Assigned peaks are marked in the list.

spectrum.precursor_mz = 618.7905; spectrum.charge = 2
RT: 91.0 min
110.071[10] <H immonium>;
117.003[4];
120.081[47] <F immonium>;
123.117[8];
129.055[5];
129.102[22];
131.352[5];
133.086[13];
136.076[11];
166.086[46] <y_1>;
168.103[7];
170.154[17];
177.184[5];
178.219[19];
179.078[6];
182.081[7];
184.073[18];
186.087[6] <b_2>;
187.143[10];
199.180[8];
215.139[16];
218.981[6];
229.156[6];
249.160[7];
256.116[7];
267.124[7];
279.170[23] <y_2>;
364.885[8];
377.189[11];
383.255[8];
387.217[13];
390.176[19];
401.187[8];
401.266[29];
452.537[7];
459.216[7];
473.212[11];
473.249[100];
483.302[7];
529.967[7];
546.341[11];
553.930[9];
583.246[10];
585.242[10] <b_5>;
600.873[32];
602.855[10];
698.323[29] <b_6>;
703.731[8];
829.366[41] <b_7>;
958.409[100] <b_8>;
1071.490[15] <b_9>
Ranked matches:
1. GQFHDLMELF (0.99)
PTMs: none; Molecular formula: C57H81N13O16S; Mass error: +1.6 ppm; Matched intensity: 38%; Bonds covered: 6 of 9; Order not shown by the fragments: G1-Q2, F3-D5

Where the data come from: Biological source: Homo sapiens. Note that the peptides were measured with no protease digestion. Instrument: Orbitrap Fusion Lumos, HCD.